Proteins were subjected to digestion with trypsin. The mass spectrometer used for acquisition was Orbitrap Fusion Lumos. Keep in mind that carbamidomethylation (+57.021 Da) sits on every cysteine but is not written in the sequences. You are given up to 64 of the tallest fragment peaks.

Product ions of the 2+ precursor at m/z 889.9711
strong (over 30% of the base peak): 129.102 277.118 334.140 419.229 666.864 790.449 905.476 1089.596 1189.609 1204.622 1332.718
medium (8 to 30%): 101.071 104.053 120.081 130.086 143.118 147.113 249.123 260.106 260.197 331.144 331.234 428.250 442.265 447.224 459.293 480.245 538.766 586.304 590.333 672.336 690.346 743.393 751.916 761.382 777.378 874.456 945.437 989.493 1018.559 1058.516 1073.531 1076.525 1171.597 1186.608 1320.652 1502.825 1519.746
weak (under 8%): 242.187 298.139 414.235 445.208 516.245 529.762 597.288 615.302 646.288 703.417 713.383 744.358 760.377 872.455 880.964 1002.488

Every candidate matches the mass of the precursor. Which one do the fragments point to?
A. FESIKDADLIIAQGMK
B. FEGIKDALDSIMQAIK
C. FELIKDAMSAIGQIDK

Select B (FEGIKDALDSIMQAIK). Ion types: b and y; matched: 4 for A, 27 for B and 4 for C.

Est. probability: 0.99
Fragment matches:
101.071	immonium Q
104.053	immonium M
120.081	immonium F
129.102	y1-H2O
130.086	y1-NH3
147.113	y1
242.187	y2-H2O
249.123	a2
260.106	internal-MQ
260.197	y2
277.118	b2
331.144	internal-MQA
331.234	y3
334.140	b3
414.235	internal-GIKD
419.229	a4
428.250	internal-EGIK
442.265	y4-NH3
447.224	b4
459.293	y4
529.762	b10-H2O++
538.766	b10++
586.304	b11-H2O++
590.333	y5
666.864	y12++
672.336	b6-H2O
690.346	b6
703.417	y6
744.358	b7-NH3
751.916	y14++
760.377	b14++
761.382	b7
790.449	y7
880.964	prec-H2O++
905.476	y8
989.493	b9
1018.559	y9
1058.516	b10-H2O
1076.525	b10
1089.596	y10
1171.597	b11-H2O
1186.608	y11-H2O
1189.609	b11
1204.622	y11
1320.652	b12
1332.718	y12
1502.825	y14
1519.746	b14